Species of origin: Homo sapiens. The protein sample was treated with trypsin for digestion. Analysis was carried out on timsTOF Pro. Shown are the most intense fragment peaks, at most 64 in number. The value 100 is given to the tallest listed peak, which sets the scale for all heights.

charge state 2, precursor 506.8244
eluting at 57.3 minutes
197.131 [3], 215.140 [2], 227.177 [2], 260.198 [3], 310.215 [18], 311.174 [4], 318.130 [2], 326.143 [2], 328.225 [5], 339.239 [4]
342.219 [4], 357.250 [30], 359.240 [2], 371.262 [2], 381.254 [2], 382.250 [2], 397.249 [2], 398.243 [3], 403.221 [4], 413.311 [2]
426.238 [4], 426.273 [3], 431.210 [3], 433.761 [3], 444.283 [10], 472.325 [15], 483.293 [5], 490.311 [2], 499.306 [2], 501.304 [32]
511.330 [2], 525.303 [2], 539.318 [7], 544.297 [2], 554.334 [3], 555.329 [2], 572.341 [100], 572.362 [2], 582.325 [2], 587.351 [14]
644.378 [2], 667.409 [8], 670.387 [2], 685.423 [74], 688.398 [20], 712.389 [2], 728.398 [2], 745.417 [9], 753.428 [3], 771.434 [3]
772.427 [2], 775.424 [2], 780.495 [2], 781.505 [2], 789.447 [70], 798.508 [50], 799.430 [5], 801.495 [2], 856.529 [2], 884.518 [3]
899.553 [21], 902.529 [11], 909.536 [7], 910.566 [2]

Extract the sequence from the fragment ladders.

The precursor m/z of 506.8244 at charge 2+ translates to a neutral mass of 1011.634 Da.

In the y series, reading runs from the C-terminus and begins at water plus a proton (19.018):
y2 260.198: +241.180 = maybe K + L/I; order not shown
y3 357.250: +97.052 = P
y4 444.283: +87.033 = S
y5 501.304: +57.021 = G
y6 572.341: +71.037 = A
y7 685.423: +113.082 = L/I
y8 798.508: +113.085 = L/I
y9 899.553: +101.045 = T
From the final y ion to the whole peptide (MH+): 113.09 = L/I

The b ladder begins at 1.007 (a proton) and is read from the N-terminus:
b2 215.140: +214.133 = maybe L/I + T; order not shown
b3 328.225: +113.085 = L/I

These singly charged ions give only part of the sequence: LTLLAGSP<gap 241.180>. L = Leu or Ile.

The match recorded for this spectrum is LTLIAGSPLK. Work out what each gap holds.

Gap 241.180 -> LK (241.179)
The peptide's calculated mass is 1011.633 Da.

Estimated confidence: 99%
Fragment assignments: 260.198: y2; 357.250: y3; 444.283: y4; 501.304: y5; 572.341: y6; 685.423: y7; 798.508: y8; 899.553: y9; 215.140: b2; 328.225: b3; 339.239: y3-18; 426.273: y4-18; 483.293: y5-18; 554.334: y6-18; 667.409: y7-18; 780.495: y8-18; 197.131: b2-18; 310.215: b3-18; 227.177: int(LI); 781.505: y8-18 iso1